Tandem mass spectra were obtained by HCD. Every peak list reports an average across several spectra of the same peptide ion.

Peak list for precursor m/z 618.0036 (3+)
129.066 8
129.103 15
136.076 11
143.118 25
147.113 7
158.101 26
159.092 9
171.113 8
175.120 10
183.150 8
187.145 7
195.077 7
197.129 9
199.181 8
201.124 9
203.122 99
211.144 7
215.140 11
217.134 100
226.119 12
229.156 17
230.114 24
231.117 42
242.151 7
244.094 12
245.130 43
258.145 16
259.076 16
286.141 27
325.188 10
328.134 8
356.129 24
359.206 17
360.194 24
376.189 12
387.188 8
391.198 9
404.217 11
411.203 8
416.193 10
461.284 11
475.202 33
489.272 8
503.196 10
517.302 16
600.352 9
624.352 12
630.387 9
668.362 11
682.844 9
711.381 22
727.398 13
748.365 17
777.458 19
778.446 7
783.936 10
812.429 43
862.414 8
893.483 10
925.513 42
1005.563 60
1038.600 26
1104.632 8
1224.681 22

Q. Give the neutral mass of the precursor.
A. 1850.989 Da, which is the difference m/z − 1.00728 multiplied by 3.

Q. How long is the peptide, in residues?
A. 16 residues.

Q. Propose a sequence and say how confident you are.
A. DGILTQWLLTSYSARK (0.99)

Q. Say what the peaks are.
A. 129.103 y1-H2O+ | 136.076 imm Y | 147.113 y1+ | 159.092 imm W | 258.145 a3+ | 286.141 b3+ | 416.193 TQW internal | 461.284 y4+ | 624.352 y5+ | 668.362 y11-NH3++ | 711.381 y6+ | 727.398 y12++ | 783.936 y13++ | 812.429 y7+ | 925.513 y8+ | 1038.600 y9+ | 1224.681 y10+